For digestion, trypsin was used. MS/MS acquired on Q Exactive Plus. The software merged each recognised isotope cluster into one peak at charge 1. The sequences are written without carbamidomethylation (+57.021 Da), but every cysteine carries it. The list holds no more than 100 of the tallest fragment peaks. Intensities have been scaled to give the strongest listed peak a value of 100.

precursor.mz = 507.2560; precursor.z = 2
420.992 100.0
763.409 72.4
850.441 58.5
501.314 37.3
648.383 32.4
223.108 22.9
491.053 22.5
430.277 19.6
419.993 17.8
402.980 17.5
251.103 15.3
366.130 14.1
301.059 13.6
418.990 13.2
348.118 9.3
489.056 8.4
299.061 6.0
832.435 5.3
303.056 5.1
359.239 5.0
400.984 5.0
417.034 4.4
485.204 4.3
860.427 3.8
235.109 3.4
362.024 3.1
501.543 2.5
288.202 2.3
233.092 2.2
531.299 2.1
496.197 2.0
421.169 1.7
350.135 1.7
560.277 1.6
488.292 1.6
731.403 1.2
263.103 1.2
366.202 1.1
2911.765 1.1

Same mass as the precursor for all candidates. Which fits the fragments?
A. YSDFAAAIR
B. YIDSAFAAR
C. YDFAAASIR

The answer is A, YSDFAAAIR. Matches (b and y ions) = 9 for A, 1 for B and 2 for C.

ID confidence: 99%
Fragment matches:
223.108	a2
233.092	b2-H2O
235.109	internal-DF-CO
251.103	b2
263.103	internal-DF
288.202	y2
348.118	b3-H2O
350.135	internal-SDF
359.239	y3
366.130	b3
421.169	internal-SDFA
430.277	y4
501.314	y5
648.383	y6
763.409	y7
832.435	y8-H2O
850.441	y8